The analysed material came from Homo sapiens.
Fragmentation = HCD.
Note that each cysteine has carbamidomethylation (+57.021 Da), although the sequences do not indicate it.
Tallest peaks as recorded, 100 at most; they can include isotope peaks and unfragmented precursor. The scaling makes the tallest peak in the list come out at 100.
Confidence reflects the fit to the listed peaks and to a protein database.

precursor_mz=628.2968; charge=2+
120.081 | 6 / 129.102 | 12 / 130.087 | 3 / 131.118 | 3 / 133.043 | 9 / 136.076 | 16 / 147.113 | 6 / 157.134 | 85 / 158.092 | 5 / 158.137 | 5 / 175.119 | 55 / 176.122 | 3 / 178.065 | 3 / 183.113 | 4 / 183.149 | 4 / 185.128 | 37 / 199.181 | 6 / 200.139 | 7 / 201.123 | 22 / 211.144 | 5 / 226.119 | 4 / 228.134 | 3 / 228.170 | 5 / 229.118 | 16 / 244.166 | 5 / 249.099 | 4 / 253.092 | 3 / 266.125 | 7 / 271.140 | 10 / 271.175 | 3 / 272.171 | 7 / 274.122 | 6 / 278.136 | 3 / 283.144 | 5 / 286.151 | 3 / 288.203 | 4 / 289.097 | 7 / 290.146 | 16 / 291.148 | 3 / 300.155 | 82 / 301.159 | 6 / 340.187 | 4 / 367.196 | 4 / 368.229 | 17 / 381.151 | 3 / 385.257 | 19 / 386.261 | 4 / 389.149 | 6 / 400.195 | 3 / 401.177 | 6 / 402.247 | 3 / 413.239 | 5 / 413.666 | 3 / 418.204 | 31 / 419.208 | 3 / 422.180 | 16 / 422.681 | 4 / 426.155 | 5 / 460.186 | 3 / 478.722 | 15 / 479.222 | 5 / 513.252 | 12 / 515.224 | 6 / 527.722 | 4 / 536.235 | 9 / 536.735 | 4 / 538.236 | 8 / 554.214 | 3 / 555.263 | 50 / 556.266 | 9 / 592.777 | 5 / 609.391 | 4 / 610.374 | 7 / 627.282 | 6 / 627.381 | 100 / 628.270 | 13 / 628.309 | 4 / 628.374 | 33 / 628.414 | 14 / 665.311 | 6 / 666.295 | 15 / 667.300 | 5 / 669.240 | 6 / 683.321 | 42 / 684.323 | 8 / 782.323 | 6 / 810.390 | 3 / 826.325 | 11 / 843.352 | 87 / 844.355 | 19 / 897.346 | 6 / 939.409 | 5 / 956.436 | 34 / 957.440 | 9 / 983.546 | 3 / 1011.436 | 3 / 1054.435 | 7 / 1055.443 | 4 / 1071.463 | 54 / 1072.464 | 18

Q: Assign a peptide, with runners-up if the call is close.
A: ALDLCQHQDR - secure

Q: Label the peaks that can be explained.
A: 175.119 y1; 290.146 y2; 418.204 y3; 555.263 y4; 683.321 y5; 843.352 y6; 422.180 y6++; 956.436 y7; 478.722 y7++; 1071.463 y8; 536.235 y8++; 592.777 y9++; 185.128 b2; 300.155 b3; 413.239 b4; 158.092 y1-NH3; 400.195 y3-H2O; 401.177 y3-NH3; 538.236 y4-NH3; 665.311 y5-H2O; 666.295 y5-NH3; 826.325 y6-NH3; 413.666 y6-NH3++; 939.409 y7-NH3; 1054.435 y8-NH3; 527.722 y8-NH3++; 157.134 a2; 201.123 int LD-CO; 229.118 int LD; 266.125 int QH; 274.122 int LC; 289.097 int CQ; 381.151 int HQD; 389.149 int DLC; 426.155 int CQH; 554.214 int CQHQ; 133.043 Imm-C(cam); 158.137 a2 isotope; 176.122 y1 isotope; 291.148 y2 isotope; 301.159 b3 isotope; 419.208 y3 isotope; 422.681 y6++ isotope; 479.222 y7++ isotope; 536.735 y8++ isotope; 556.266 y4 isotope; 667.300 y5-NH3 isotope; 684.323 y5 isotope; 844.355 y6 isotope; 957.440 y7 isotope; 1055.443 y8-NH3 isotope; 1072.464 y8 isotope

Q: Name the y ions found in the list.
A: y1, y2, y3, y4, y5, y6, y7, y8 and y9.

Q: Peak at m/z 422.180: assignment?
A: The identity of the m/z 422.180 peak is y6++: the last 6 residues (CQHQDR), charge 2+.

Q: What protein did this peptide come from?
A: Microtubule-actin cross-linking factor 1, isoforms 1/2/3/4/5 (MACF1, Q9UPN3), residues 4291 to 4300.